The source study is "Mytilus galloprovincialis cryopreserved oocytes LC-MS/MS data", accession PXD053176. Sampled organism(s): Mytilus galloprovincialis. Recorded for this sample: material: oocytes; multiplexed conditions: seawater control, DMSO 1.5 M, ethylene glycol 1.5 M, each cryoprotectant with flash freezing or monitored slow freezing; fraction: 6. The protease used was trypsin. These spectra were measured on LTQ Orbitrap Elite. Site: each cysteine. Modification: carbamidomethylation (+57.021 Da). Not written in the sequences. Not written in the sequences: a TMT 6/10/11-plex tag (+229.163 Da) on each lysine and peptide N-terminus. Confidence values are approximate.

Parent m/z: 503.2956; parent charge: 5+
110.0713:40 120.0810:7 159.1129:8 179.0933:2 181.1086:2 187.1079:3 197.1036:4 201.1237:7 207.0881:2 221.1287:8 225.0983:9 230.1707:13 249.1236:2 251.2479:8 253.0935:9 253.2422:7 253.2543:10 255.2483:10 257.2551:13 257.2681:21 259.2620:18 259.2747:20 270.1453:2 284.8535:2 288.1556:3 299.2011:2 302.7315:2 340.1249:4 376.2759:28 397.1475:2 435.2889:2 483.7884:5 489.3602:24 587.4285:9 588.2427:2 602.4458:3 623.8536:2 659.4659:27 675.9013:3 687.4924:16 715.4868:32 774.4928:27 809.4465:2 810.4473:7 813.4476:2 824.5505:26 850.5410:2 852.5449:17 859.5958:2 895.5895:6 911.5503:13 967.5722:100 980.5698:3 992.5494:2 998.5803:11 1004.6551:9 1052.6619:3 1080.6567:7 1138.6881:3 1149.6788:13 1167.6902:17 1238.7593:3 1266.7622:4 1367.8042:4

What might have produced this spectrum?
KQHDISVTFSHDGLLK
Estimated probability: 0.99

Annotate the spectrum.
H immonium: 110.0713
F immonium: 120.0810
internal-SV-CO: 159.1129
internal-SV: 187.1079
internal-SH-CO: 197.1036
internal-IS: 201.1237
internal-SH-H2O: 207.0881
internal-TF-CO: 221.1287
internal-SH: 225.0983
cleaved tag: 230.1707
internal-TF: 249.1236
internal-HD: 253.0935
internal-SVT-H2O: 270.1453
b3³⁺: 284.8535
internal-SVT: 288.1556
internal-SHD: 340.1249
y1: 376.2759
internal-SHDG: 397.1475
y2: 489.3602
b1: 587.4285
y3: 602.4458
y9²⁺: 623.8536
y4: 659.4659
a2: 687.4924
b2: 715.4868
y5: 774.4928
a3: 824.5505
b3: 852.5449
y6: 911.5503
b4: 967.5722
y7-H2O: 980.5698
y7: 998.5803
a5: 1052.6619
b5: 1080.6567
b6-H2O: 1149.6788
b6: 1167.6902
a7: 1238.7593
b7: 1266.7622
b8: 1367.8042